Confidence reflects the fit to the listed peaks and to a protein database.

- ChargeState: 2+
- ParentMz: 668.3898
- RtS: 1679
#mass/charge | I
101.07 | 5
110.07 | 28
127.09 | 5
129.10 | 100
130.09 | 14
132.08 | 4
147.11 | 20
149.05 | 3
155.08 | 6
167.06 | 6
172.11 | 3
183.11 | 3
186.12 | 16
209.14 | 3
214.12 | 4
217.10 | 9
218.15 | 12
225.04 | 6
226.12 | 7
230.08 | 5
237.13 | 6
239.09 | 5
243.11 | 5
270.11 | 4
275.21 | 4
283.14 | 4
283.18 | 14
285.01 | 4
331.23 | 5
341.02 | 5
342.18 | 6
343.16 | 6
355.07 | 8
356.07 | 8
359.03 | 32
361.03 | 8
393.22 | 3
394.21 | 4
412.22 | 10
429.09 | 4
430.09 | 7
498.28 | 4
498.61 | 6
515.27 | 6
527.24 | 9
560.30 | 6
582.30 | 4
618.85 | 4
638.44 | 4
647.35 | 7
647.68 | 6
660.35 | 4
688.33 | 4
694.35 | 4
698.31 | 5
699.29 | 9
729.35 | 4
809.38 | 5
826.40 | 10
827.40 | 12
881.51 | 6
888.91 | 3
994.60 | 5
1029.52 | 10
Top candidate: VNQIQDHLLKK
Estimated confidence: high, 99%
PTMs: none | Chemical formula: C59H102N18O17 | Calculated monoisotopic mass: 1334.7670 Da | Intensity explained: 39% | Cleavages seen: 7 of 10 | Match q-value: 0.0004 | Observed mass: 1334.765 Da
Fragment ions:
| m/z | ion |
|---|---|
| 129.10 | y_1-H2O |
| 110.07 | imm. H |
| 147.11 | y_1 |
| 186.12 | a_2 |
| 130.09 | y_1-NH3 |
| 342.18 | b_3 |
| 881.51 | y_7 |
| 994.60 | y_8 |
| 101.07 | imm. Q |
| 214.12 | b_2 |
| 618.85 | y_10++ |
| 638.44 | y_5 |
| 275.21 | y_2 |

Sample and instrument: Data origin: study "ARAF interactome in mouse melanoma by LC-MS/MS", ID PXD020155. Sample organism: Mus musculus. The sample: strain: NRAS-mutated mouse melanoma cells; material: cultured melanoma cells; medium: HAM F-12 with 10% fetal bovine serum; extract: anti-ARAF immunoprecipitation, on-bead tryptic digest. Peptides were generated by digestion with trypsin. Fragmentation by HCD; spectra measured on Q Exactive HF-X.